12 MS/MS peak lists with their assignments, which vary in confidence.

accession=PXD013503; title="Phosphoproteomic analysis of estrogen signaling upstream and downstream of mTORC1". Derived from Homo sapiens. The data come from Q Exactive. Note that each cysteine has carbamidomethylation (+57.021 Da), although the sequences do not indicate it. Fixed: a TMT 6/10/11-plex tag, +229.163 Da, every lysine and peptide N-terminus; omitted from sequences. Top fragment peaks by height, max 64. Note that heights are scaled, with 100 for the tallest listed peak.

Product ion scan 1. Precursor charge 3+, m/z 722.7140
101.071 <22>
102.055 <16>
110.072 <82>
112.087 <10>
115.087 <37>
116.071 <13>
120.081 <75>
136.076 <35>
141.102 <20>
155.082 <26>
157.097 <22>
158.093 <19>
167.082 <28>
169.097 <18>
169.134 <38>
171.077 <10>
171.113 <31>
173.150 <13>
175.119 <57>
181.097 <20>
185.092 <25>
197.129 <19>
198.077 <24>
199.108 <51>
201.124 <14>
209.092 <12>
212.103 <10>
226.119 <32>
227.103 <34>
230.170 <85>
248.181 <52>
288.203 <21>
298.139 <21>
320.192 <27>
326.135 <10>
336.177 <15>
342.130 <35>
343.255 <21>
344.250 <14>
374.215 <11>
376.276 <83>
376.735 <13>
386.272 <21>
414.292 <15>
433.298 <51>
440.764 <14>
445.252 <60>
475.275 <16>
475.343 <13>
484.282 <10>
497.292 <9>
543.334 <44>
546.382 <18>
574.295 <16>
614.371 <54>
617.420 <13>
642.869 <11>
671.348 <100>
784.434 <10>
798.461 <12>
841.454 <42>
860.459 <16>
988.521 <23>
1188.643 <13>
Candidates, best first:
1) RPSS[+79.9663]LQSLFGLPEAAGAR, probability 75%
2) RPS[+79.9663]SLQSLFGLPEAAGAR, probability 25%
These differ only in where the modification sits.
Peaks accounted for (first sequence): 101.071 imm Q, 102.055 imm E, 112.087 imm R-NH3, 120.081 imm F, 158.093 y1-NH3, 175.119 y1, 230.170 cleaved tag, 298.139 internal PEA, 320.192 b4-H3PO4++, 336.177 y7++, 374.215 y4, 376.735 b5-H3PO4++, 386.272 b1, 440.764 b6-H3PO4++, 445.252 y5, 484.282 b7-H3PO4++, 574.295 y6, 642.869 b10-H3PO4++, 671.348 y7, 784.434 y8, 841.454 y9, 988.521 y10, 1188.643 y12

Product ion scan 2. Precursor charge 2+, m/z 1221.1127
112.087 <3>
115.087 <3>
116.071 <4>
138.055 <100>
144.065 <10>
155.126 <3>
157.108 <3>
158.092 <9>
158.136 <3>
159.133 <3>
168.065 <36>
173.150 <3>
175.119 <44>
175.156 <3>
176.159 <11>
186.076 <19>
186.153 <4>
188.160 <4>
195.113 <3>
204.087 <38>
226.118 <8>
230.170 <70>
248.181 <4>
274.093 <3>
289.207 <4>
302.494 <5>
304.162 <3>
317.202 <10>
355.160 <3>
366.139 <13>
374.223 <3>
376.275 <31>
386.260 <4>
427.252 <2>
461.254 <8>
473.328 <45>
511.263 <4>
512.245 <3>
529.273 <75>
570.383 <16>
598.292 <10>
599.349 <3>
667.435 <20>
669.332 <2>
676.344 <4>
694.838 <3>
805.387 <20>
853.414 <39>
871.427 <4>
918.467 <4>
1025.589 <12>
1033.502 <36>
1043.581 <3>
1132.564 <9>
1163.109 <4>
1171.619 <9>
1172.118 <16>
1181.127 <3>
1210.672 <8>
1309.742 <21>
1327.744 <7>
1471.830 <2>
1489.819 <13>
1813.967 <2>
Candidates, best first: no peptide assigned

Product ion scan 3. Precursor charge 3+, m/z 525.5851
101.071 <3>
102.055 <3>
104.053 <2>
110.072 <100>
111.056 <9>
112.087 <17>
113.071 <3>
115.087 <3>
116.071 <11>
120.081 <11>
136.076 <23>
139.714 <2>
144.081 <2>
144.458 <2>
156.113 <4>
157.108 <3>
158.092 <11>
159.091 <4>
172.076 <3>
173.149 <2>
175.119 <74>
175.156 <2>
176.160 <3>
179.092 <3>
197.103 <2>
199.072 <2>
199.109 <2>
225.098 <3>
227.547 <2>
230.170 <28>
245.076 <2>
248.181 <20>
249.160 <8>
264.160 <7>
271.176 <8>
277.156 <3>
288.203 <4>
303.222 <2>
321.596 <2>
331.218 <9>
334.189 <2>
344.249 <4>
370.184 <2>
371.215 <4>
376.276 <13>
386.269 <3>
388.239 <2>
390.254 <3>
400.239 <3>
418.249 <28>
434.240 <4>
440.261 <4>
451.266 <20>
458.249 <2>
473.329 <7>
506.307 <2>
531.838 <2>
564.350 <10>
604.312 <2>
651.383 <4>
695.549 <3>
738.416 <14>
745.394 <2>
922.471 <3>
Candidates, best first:
1) TSHS[+79.9663]DSSIYLR, probability 95%
Modifications: phosphorylation on S4; Chemical formula: C61[13C]4H105N17[15N]O25P
Peaks accounted for: 110.072 imm H, 112.087 imm R-NH3, 136.076 imm Y, 157.108 y1-H2O, 158.092 y1-NH3, 175.119 y1, 197.103 internal SH-CO, 225.098 internal SH, 230.170 cleaved tag, 249.160 internal IY-CO, 271.176 y2-NH3, 277.156 internal IY, 288.203 y2, 303.222 a1, 331.218 b1, 370.184 b5-H3PO4++, 390.254 a2, 400.239 b2-H2O, 418.249 b2, 434.240 y3-NH3, 451.266 y3, 564.350 y4, 651.383 y5, 738.416 y6, 922.471 y8-H3PO4

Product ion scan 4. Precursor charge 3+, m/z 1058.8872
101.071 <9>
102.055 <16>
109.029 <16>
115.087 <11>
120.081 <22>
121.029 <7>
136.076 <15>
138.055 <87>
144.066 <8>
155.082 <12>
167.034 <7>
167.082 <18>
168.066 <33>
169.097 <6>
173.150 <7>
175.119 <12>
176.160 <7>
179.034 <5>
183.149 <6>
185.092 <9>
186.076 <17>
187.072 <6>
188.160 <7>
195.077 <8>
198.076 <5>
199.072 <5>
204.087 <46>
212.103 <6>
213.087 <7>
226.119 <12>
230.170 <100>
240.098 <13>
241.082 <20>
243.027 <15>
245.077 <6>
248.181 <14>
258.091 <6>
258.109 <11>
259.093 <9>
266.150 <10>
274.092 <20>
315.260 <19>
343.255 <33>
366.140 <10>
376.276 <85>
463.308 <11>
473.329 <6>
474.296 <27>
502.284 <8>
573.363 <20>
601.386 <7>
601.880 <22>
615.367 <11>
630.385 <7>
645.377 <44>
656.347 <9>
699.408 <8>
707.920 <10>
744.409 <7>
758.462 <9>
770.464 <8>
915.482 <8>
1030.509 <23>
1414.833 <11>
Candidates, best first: unknown

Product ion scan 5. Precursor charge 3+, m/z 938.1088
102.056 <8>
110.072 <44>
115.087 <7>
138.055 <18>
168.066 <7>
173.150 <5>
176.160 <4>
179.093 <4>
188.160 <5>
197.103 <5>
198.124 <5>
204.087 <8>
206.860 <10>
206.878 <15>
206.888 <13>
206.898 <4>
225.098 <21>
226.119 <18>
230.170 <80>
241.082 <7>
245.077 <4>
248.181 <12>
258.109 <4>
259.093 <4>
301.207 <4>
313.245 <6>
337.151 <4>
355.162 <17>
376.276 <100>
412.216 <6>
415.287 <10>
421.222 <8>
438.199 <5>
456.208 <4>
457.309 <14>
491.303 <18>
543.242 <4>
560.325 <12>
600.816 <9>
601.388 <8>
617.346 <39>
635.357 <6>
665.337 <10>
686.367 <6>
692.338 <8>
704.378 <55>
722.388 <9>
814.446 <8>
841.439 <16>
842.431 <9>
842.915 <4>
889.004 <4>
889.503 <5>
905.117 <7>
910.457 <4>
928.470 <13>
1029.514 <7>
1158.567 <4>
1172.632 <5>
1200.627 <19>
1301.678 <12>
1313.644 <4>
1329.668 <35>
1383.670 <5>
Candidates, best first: no reliable match

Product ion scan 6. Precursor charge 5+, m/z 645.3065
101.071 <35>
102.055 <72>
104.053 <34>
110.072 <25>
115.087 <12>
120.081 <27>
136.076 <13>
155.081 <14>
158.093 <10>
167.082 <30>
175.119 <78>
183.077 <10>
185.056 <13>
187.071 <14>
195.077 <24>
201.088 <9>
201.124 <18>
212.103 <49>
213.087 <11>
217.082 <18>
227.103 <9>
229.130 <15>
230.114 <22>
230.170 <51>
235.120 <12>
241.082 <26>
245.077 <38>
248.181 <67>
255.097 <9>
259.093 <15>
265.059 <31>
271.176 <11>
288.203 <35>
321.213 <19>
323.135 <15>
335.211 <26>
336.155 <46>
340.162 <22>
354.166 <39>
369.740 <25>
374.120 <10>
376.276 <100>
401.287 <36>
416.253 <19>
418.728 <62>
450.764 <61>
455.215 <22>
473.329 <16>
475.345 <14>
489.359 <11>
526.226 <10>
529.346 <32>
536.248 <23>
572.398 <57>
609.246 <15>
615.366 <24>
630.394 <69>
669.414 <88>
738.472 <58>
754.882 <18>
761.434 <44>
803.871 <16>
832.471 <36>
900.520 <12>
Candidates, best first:
1) EKDS[+79.9663]PHMQDPNQADEEAMTQIIR picked at isotope +1, probability 98%
Modifications: phosphorylation on S4; Chemical formula: C125[13C]8H216N35[15N]2O49PS2
Peaks accounted for: 101.071 imm Q, 102.055 imm E, 104.053 imm M, 110.072 imm H, 158.093 y1-NH3, 175.119 y1, 230.170 cleaved tag, 271.176 y2-NH3, 288.203 y2, 340.162 internal PNQ, 374.120 internal DEE, 401.287 y3, 416.253 b3++, 450.764 b4-H3PO4++, 526.226 internal PNQAD, 529.346 y4, 536.248 b9+++, 609.246 internal PHMQD, 630.394 y5, 754.882 b9-H3PO4++, 761.434 y6, 803.871 b9++, 832.471 y7, 900.520 b4-H3PO4

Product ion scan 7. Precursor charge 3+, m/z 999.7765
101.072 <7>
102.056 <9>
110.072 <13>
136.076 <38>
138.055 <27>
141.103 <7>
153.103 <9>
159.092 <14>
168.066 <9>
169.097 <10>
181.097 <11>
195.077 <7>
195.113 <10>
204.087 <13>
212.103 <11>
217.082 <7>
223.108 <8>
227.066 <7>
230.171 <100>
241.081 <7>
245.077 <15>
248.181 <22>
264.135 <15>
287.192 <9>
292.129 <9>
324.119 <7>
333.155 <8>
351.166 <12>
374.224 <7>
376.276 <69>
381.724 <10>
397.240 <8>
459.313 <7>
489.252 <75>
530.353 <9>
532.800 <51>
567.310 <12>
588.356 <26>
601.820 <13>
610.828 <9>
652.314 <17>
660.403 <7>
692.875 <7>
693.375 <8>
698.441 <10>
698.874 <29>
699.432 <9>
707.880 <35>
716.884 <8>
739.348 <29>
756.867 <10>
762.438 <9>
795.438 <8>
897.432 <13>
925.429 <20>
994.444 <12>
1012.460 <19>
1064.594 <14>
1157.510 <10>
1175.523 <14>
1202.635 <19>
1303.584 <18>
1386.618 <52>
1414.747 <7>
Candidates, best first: no peptide assigned

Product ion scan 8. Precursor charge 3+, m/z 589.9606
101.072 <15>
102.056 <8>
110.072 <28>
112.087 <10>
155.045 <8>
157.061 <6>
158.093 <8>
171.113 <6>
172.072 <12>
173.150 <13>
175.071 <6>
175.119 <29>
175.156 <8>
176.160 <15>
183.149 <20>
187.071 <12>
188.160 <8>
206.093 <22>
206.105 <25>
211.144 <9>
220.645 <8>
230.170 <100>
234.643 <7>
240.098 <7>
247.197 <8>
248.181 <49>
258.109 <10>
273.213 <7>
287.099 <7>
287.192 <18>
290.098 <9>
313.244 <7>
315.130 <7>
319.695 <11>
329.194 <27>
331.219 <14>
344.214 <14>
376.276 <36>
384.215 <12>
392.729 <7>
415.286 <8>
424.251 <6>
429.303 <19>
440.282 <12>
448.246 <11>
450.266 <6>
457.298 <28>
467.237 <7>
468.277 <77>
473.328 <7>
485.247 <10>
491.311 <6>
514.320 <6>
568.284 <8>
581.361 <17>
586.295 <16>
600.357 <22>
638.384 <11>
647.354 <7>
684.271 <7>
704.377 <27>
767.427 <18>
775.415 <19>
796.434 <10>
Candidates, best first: none found

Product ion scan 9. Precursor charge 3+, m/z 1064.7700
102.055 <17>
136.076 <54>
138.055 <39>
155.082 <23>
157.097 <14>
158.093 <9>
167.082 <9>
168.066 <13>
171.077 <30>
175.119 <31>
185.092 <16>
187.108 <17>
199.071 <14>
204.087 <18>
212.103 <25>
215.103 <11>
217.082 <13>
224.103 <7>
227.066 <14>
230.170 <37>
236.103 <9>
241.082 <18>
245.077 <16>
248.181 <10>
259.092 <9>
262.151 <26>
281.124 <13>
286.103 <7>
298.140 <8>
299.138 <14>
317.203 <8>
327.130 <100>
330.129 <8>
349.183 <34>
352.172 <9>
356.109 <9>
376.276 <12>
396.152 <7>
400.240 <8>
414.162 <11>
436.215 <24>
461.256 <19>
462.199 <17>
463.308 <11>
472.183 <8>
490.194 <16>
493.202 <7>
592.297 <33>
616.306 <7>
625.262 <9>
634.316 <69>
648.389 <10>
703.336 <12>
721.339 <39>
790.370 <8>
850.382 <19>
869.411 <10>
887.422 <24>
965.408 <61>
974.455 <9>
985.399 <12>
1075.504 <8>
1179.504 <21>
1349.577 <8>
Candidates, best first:
1) SGSMEEDVDTSPGGDYYTSPSS[+79.9663]PTSSSR, probability 98%
Modifications: phosphorylation on S22; Chemical formula: C124[13C]4H196N32[15N]O58PS
Peaks accounted for: 102.055 imm E, 136.076 imm Y, 155.082 internal PG, 157.097 internal SP-CO, 158.093 y1-NH3, 167.082 internal SP-H2O, 175.119 y1, 185.092 internal SP, 187.108 internal DV-CO, 199.071 internal DT-H2O, 212.103 internal PGG, 215.103 internal DV, 217.082 internal DT, 227.066 internal ED-H2O, 230.170 cleaved tag, 241.082 internal EE-H2O, 245.077 internal ED, 259.092 internal EE, 262.151 y2, 299.138 internal SPGG, 317.203 b1, 327.130 internal YY, 330.129 internal DVD, 349.183 y3, 352.172 y7-H3PO4++, 436.215 y4, 461.256 b3, 490.194 internal PGGDY, 493.202 y9++, 592.297 b4, 616.306 y6-H2O, 634.316 y6, 721.339 b5, 790.370 y8-H3PO4, 850.382 b6, 887.422 y9-H3PO4, 965.408 b7, 974.455 y10-H3PO4, 985.399 y9, 1075.504 y11-H3PO4, 1179.504 b9, 1349.577 b11-H2O

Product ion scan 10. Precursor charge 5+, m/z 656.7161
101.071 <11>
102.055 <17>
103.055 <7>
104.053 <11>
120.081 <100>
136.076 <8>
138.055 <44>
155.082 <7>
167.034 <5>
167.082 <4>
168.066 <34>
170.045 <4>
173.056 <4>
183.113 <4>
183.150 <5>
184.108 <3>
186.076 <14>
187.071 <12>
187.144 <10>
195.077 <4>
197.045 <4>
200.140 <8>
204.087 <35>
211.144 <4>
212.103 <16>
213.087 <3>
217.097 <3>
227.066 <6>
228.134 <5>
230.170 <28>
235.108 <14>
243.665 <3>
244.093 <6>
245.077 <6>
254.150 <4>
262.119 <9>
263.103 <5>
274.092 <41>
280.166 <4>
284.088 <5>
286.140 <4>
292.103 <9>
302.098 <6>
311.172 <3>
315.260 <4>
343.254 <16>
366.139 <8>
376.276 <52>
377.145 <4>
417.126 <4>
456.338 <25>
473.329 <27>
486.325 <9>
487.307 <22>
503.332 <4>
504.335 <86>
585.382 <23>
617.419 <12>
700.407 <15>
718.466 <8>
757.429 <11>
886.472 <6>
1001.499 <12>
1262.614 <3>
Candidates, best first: no reliable match

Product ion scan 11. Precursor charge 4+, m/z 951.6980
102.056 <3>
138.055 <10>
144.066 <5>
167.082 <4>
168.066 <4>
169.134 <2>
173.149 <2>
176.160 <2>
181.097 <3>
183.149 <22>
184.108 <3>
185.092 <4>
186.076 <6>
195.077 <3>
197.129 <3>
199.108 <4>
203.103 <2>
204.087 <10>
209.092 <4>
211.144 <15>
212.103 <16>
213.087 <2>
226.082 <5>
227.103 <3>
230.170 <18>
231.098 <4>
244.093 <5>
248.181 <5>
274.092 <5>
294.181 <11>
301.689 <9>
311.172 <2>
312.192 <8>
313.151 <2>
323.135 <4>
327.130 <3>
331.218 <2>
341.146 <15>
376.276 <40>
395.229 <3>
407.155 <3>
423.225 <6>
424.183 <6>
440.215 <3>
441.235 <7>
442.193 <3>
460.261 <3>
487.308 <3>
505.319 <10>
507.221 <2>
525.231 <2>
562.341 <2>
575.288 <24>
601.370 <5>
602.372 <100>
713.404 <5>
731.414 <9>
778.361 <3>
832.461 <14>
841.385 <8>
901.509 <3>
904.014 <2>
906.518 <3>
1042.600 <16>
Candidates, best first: not identified

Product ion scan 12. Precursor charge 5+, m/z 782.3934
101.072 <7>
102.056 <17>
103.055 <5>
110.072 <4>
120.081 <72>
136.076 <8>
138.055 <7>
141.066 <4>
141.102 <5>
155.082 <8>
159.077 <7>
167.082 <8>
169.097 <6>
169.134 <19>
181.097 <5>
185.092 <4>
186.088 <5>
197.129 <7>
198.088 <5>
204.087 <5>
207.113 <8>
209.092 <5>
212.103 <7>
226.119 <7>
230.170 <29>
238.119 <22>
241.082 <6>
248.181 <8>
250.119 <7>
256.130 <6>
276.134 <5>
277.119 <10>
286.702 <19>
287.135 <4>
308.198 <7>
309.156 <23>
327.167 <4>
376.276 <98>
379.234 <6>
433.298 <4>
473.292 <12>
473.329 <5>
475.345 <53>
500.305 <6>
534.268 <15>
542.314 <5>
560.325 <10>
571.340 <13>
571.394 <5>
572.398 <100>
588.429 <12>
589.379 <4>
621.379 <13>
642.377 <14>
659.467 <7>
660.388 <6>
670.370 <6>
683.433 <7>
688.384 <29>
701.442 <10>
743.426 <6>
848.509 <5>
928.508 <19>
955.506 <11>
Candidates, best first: not identified